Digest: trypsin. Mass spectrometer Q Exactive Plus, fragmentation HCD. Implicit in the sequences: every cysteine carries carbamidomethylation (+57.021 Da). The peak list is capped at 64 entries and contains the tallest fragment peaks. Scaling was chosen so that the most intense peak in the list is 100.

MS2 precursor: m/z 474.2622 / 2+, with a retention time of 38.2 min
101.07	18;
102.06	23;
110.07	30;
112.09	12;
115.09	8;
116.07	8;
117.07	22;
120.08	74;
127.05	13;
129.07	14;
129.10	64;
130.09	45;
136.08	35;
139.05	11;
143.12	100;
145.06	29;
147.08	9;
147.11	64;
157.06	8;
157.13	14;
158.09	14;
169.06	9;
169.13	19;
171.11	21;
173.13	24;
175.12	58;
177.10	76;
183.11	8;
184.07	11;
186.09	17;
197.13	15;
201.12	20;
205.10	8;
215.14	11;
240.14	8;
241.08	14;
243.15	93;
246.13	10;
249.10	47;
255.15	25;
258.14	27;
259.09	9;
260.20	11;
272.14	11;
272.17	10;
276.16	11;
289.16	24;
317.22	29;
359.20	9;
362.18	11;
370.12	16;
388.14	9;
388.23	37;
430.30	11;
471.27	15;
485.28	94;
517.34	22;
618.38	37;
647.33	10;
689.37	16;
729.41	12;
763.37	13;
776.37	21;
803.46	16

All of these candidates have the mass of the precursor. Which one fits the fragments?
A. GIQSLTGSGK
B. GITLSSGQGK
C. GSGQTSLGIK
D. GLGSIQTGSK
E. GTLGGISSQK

The peptide is GSGQTSLGIK (C).

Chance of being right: 99%
Peak identities:
m/z 147.11: y1
m/z 260.20: y2
m/z 317.22: y3
m/z 430.30: y4
m/z 517.34: y5
m/z 618.38: y6
m/z 803.46: y8
m/z 145.06: b2
m/z 129.10: y1-H2O
m/z 130.09: y1-NH3
m/z 729.41: y7-NH3
m/z 127.05: b2-H2O
m/z 184.07: b3-H2O
m/z 117.07: a2
m/z 240.14: internal SLG-H2O
m/z 258.14: internal SLG
m/z 359.20: internal TSLG
m/z 101.07: imm Q